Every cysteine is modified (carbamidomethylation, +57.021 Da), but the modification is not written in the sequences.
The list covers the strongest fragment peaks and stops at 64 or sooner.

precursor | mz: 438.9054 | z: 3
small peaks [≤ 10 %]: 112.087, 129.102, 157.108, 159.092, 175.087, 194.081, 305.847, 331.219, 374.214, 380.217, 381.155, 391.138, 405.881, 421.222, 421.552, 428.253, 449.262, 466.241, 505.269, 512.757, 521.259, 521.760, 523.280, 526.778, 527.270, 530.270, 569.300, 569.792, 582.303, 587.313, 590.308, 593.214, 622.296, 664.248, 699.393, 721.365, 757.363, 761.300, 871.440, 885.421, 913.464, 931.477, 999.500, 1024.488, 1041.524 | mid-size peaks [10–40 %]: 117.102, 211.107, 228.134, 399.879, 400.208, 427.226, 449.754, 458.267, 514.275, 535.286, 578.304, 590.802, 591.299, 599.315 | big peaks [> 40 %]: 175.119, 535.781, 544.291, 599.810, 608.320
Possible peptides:
* VQGDWIRERR - 0.98
Formula: C56H91N21O16; Calculated mass: 1313.6953 Da; Explained intensity: 61%; Bond coverage: 5 of 9; Measured neutral mass: 1313.694 Da; Residues the ladder does not order: G3-D4, W5-E8
Ion assignments:
112.09 Imm-R-NH3
157.11 y1-H2O
159.09 Imm-W
175.12 y1
211.11 b2-NH3
228.13 b2
331.22 y2
405.88 y9(3+)
449.26 y6-H2O(2+)
449.75 y6-NH3(2+)
458.27 y6(2+)
535.29 y8-H2O(2+)
535.78 y8-NH3(2+)
544.29 y8(2+)
599.32 y9-H2O(2+)
599.81 y9-NH3(2+)
608.32 y9(2+)

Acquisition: The analysed material came from Homo sapiens. The proteins underwent trypsin digestion. These are HCD spectra.